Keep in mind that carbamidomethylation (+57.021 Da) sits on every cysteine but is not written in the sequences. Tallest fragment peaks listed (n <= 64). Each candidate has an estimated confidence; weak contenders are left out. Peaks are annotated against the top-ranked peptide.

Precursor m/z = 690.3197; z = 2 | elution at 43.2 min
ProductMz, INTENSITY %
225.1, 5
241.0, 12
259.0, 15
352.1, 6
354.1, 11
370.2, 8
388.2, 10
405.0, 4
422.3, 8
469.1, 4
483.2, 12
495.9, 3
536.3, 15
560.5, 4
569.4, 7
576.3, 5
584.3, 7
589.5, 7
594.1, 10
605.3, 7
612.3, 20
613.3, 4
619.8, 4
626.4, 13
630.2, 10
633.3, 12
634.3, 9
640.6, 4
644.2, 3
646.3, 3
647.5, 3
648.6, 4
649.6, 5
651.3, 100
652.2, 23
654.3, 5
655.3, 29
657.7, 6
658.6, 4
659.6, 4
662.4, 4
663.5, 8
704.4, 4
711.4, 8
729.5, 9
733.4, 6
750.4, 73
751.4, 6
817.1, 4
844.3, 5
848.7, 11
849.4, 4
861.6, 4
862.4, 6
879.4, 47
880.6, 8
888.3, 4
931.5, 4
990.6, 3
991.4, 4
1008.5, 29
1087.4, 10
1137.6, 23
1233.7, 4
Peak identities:
b2-H2O	225.1
b3-H2O	354.1
y3	422.3
b4-H2O	483.2
y4	536.3
y9++	569.4
b5-H2O	612.3
b5-H2O 13C	613.3
b5	630.2
y5-H2O	633.3
y5	651.3
y5 13C	652.2
b6-H2O	711.4
b6	729.5
y6-NH3	733.4
y6	750.4
y6 13C	751.4
b7	844.3
y7-NH3	862.4
y7	879.4
y7 13C	880.6
y8-NH3	991.4
y8	1008.5
b9-H2O	1087.4
y9	1137.6
Call: ELEEEVS(+27.99)NFQK 0.90
Modifications: formylation on S7 | Monoisotopic mass: 1378.6252 Da | Mass error: -0.3 ppm | Explained intensity: 65% | Bond coverage: 7 of 10 | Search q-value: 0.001 | Species: Rattus norvegicus | Precursor neutral mass: 1378.625 Da

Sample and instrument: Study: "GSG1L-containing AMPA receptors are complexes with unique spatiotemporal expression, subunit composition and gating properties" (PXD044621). The biological source of the sample is Rattus norvegicus. Sample details: material: brain membranes; extract: affinity purified protein complexes, in-gel tryptic digest. The protease here was trypsin. The data come from LTQ Orbitrap Elite. Low-resolution MS/MS; allow 0.5 m/z on fragment masses.